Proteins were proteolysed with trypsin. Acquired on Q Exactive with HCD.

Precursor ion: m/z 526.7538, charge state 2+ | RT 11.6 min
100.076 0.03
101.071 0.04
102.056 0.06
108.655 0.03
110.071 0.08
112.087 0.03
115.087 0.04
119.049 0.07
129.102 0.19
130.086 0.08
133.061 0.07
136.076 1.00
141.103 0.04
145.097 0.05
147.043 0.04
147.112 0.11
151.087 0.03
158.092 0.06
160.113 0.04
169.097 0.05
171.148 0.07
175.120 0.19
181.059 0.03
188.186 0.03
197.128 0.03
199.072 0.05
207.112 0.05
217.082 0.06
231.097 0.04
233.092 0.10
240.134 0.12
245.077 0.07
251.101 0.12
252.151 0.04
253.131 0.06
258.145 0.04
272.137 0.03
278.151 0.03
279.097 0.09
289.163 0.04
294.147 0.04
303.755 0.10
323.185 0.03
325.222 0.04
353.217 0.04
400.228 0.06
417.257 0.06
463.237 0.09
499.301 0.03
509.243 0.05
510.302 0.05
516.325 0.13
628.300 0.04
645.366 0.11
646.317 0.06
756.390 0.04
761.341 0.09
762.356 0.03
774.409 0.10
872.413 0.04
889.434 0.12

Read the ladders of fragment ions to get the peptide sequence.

Since the precursor at m/z 526.7538 has charge 2+, its neutral mass is 1051.493 Da.

Beginning at water plus a proton (19.018), read the y ions from the C-terminus:
y1 147.112: +128.094 = K
y3 417.257: +270.145 = maybe N + R; order not shown
y4 516.325: +99.068 = V
y5 645.366: +129.041 = E
y6 774.409: +129.043 = E
y7 889.434: +115.025 = D
Going from the last y ion to the whole peptide (MH+): 163.07 = Y

Partial sequence: YDEEV<gap 270.145>K.

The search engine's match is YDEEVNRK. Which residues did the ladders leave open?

270.145: NR, 270.144 by calculation
The whole peptide comes to 1051.493 Da, against 1051.493 measured.

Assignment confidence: confident
Identified fragments: E immonium (102.06) | R-NH3 immonium (112.09) | y1-H2O (129.10) | y1-NH3 (130.09) | Y immonium (136.08) | y1 (147.11) | DE-CO internal (217.08) | DE internal (245.08) | a2 (251.10) | b2 (279.10) | y5 2+ (323.19) | y3-NH3 (400.23) | y3 (417.26) | y4-NH3 (499.30) | y4 (516.33) | y5 (645.37) | y6 (774.41) | y7-NH3 (872.41) | y7 (889.43)